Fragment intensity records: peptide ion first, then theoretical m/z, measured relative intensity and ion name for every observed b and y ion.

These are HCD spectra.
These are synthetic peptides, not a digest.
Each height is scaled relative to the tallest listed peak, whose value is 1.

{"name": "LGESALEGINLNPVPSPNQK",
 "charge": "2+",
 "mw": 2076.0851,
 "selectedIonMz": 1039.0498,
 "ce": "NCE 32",
 "mz_values": [1619.8751,1506.7911,1407.7478,1377.7485,1320.7271,1211.6266,1207.6429,1097.5837,1093.6000,984.4996,980.5160,870.4567,866.4730,769.4203,757.3727,700.3512,670.3519,573.2991,571.3086,486.2671,458.2245,389.2143,387.1874,300.1554,275.1714,171.1128,147.1128],
 "intensity_values": [0.04,0.09,0.01,0.14,0.03,0.02,0.14,0.04,0.05,0.03,0.14,0.03,0.33,0.04,0.07,0.04,1.00,0.07,0.06,0.37,0.11,0.03,0.02,0.08,0.03,0.04,0.01],
 "assignment": ["y15","y14","b14","y13","y12","b12","y11","b11","y10","b10","y9","b9","y8","y7","b8","b7","y6","y5","b6","y4","b5","y3","b4","b3","y2","b2","y1"]}

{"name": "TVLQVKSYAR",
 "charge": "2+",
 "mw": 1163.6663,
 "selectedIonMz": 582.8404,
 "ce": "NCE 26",
 "mz_values": [990.5618,964.5574,851.4734,723.4148,624.3464,541.3344,532.3166,496.2514,482.7823,442.2660,426.2403,409.2194,314.2074,201.1234,175.1190],
 "intensity_values": [0.01,0.35,0.33,0.35,0.38,0.09,0.08,0.21,1.00,0.13,0.12,0.04,0.09,0.32,0.04],
 "assignment": ["b9","y8","y7","y6","y5","b5","y9^2","y4","y8^2","b4","y7^2","y3","b3","b2","y1"]}

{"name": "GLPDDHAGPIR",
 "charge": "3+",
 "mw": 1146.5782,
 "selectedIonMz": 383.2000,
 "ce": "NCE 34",
 "mz_values": [880.4272,765.4002,706.3155,650.3733,513.3143,489.2436,442.2773,440.7172,385.2558,383.2037,325.6903,288.2030,268.1656,257.1608,221.6423,193.1315,175.1190,171.1128],
 "intensity_values": [0.13,0.11,0.01,0.26,0.97,0.23,1.00,0.31,0.24,0.18,0.42,0.05,0.02,0.01,0.02,0.08,0.38,0.18],
 "assignment": ["y8","y7","b7","y6","y5","y9^2","y4","y8^2","y3","y7^2","y6^2","y2","b3","y5^2","y4^2","y3^2","y1","b2"]}

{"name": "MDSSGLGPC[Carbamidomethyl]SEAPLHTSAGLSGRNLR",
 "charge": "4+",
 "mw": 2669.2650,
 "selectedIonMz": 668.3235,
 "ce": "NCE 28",
 "mz_values": [1040.5212,1012.0106,963.4841,883.4688,847.0821,839.9528,808.7398,779.7291,775.4315,750.7184,739.9130,731.7113,694.0166,691.3866,675.0095,648.2657,642.6585,634.8445,591.2443,589.3150,566.3151,517.2901,493.6111,478.1602,423.5655,334.1067,247.0747,175.1190],
 "intensity_values": [0.21,0.16,0.27,0.56,0.04,0.20,0.07,0.08,0.47,0.10,0.56,0.11,1.00,0.03,0.77,0.03,0.09,0.09,0.05,0.06,0.09,0.07,0.05,0.05,0.05,0.09,0.26,0.05],
 "assignment": ["y20^2","y19^2","y18^2","y17^2","y25^3","y16^2","y24^3","y23^3","y15^2","y22^3","y14^2","y21^3","y20^3","y13^2","y19^3","b7","y18^3","y12^2","b6","y17^3","y11^2","y15^3","y14^3","b5","y12^3","b3","b2","y1"]}

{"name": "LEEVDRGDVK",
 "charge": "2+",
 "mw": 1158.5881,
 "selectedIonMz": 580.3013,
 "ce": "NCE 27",
 "mz_values": [1046.5112,1013.4898,917.4687,914.4214,799.3945,788.4261,742.3730,689.3577,586.2719,574.3307,523.7593,507.2485,471.2449,459.2380,418.2296,394.7167,246.1812,243.1339,147.1128],
 "intensity_values": [0.02,0.04,1.00,0.21,0.01,0.72,0.01,0.01,0.01,0.02,0.05,0.01,0.01,0.03,0.01,0.01,0.33,0.04,0.19],
 "assignment": ["y9","b9","y8","b8","b7","y7","b6","y6","b5","y5","y9^2","b9^2","b4","y8^2","y4","y7^2","y2","b2","y1"]}

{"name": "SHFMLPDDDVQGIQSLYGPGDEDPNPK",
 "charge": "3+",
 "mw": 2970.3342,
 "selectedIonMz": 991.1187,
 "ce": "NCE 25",
 "mz_values": [1783.8319,1583.7158,1516.6914,1455.6573,1388.6328,1342.5732,1301.6008,1285.5518,1188.5167,1178.5323,1157.4932,1058.4248,1025.4534,1002.4620,973.9513,968.4319,943.3978,907.9314,892.4196,871.3792,835.8776,828.3709,814.3577,792.3616,758.8494,728.3323,699.3308,694.8201,671.7902,651.3041,643.2795,616.2912,594.7620,570.2882,513.2303,503.2071,484.7196,455.2613,372.1666,244.1656,228.1343,225.0982,147.1128],
 "intensity_values": [0.03,0.03,0.14,0.16,0.20,0.18,0.11,0.15,0.80,0.07,0.14,0.07,1.00,0.07,0.13,0.58,0.02,0.02,0.11,0.07,0.23,0.02,0.06,0.09,0.06,0.15,0.08,0.02,0.31,0.02,0.02,0.30,0.14,0.03,0.16,0.10,0.24,0.46,0.06,0.14,0.01,0.05,0.01],
 "assignment": ["b16","b14","y14","b13","y13","b12","y12","b11","y11","y22^2","b10","b9","y10","b18^2","b17^2","y9","b8","y17^2","b16^2","y8","b15^2","b7","y7","b14^2","y14^2","b13^2","y6","y13^2","b12^2","y12^2","b11^2","b5","y11^2","y5","y10^2","b4","y9^2","y4","b3","y2","y4^2","b2","y1"]}

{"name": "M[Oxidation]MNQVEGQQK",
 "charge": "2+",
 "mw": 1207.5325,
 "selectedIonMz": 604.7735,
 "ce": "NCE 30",
 "mz_values": [930.4639,816.4210,688.3624,620.2531,589.2940,521.1847,460.2514,393.1261,279.0832,275.1714,147.1128],
 "intensity_values": [1.00,0.28,0.55,0.09,0.67,0.22,0.59,0.14,0.49,0.14,0.20],
 "assignment": ["y8","y7","y6","b5","y5","b4","y4","b3","b2","y2","y1"]}

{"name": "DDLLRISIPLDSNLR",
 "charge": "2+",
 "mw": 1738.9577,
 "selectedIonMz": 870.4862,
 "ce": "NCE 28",
 "mz_values": [1452.7693,1251.6943,1127.6418,1014.5579,927.5258,926.5306,814.4418,812.9727,755.4592,726.4145,613.3304,604.3049,489.2780,457.2293,344.1452,175.1190],
 "intensity_values": [0.05,0.38,0.08,0.06,0.10,0.18,0.17,0.48,1.00,0.04,0.10,0.04,0.72,0.04,0.05,0.13],
 "assignment": ["b13","b11","y10","y9","y8","b8","y7","y14^2","y13^2","b6","b5","y5","y4","b4","b3","y1"]}